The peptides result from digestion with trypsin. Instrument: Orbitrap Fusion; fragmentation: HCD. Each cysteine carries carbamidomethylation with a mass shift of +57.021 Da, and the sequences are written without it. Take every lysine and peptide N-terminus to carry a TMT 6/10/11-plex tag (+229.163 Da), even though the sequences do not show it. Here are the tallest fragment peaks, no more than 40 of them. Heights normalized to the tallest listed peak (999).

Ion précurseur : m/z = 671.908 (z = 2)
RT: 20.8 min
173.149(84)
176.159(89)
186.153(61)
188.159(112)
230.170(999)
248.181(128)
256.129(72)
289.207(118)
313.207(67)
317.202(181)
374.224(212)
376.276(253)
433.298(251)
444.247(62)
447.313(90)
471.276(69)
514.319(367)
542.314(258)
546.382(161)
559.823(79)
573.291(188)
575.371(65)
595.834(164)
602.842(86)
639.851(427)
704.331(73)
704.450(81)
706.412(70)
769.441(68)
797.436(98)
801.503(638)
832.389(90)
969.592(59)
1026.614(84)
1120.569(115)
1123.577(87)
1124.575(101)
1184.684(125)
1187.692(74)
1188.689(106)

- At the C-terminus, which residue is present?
  K, that is, lysine.

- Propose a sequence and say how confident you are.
  SGPAPGTLGK
Chance of being right: 99%

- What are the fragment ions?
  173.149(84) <unassigned>
176.159(89) <unassigned>
186.153(61) <unassigned>
188.159(112) <unassigned>
230.170(999) <cleaved tag>
248.181(128) <unassigned>
256.129(72) <internal PGT>
289.207(118) <a1>
313.207(67) <unassigned>
317.202(181) <b1>
374.224(212) <b2>
376.276(253) <y1>
433.298(251) <y2>
444.247(62) <unassigned>
447.313(90) <unassigned>
471.276(69) <b3>
514.319(367) <a4>
542.314(258) <b4>
546.382(161) <y3>
559.823(79) <unassigned>
573.291(188) <unassigned>
575.371(65) <unassigned>
595.834(164) <unassigned>
602.842(86) <unassigned>
639.851(427) <unassigned>
704.331(73) <unassigned>
704.450(81) <y5>
706.412(70) <unassigned>
769.441(68) <a7>
797.436(98) <b7>
801.503(638) <y6>
832.389(90) <unassigned>
969.592(59) <y8>
1026.614(84) <y9>
1120.569(115) <unassigned>
1123.577(87) <unassigned>
1124.575(101) <unassigned>
1184.684(125) <unassigned>
1187.692(74) <unassigned>
1188.689(106) <unassigned>